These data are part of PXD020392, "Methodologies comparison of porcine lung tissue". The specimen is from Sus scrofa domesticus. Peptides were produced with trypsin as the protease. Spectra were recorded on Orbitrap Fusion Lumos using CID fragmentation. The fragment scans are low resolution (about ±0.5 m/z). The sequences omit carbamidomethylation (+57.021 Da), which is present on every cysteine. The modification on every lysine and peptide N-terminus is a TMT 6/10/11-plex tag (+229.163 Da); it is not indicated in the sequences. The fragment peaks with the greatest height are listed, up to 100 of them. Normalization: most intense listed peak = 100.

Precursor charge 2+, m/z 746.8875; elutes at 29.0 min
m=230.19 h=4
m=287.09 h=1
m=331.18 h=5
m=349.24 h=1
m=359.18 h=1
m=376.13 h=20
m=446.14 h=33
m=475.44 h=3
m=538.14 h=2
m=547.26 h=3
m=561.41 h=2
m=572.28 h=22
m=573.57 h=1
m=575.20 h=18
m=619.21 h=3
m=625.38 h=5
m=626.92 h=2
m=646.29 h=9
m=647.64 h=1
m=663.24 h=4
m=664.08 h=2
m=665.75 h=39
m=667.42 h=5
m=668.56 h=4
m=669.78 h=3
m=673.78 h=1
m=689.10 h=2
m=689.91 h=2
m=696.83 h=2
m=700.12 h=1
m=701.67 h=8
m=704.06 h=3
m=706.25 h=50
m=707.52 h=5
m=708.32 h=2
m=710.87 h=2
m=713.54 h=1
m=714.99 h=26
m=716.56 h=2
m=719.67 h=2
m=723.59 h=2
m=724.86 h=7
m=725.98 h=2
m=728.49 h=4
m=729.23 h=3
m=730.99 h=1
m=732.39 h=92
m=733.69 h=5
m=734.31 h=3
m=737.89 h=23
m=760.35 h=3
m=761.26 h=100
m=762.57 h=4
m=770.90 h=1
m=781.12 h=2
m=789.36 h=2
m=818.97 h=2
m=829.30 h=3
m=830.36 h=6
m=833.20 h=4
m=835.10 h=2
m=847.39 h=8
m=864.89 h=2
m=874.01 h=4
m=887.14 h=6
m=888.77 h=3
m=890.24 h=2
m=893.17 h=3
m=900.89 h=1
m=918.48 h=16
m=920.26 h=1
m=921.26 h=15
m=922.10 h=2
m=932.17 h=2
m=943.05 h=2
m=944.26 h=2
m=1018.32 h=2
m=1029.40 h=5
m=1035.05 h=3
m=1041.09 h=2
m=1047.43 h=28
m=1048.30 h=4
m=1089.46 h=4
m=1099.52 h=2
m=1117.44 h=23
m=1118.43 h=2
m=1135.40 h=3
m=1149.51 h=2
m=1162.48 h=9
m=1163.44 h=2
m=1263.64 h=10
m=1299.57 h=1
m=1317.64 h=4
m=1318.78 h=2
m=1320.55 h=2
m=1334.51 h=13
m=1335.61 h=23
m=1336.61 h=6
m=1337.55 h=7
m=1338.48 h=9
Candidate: TDEADCPVK
Match confidence: near certain, 99%
Modified residues: only the fixed ones | Formula: C57[13C]8H107N13[15N]2O22S | Monoisotopic mass: 1491.7645 Da | Matched intensity: 56% | Bonds covered: 8 of 8 | Neutral mass: 1491.760 Da | Stretches of unproven order: none
Peak annotations:
b1: 331.18
y1: 376.13
b2: 446.14
a3: 547.26
y3: 572.28
b3: 575.20
b4: 646.29
y4: 732.39
p-H2O²⁺: 737.89
b5: 761.26
y5-H2O: 829.30
y5-NH3: 830.36
y5: 847.39
y6: 918.48
b6: 921.26
b6 M+1: 922.10
b7: 1018.32
y7-H2O: 1029.40
y7: 1047.43
y7 M+1: 1048.30
a8: 1089.46
b8: 1117.44
b8 M+1: 1118.43
y8: 1162.48
y8 M+1: 1163.44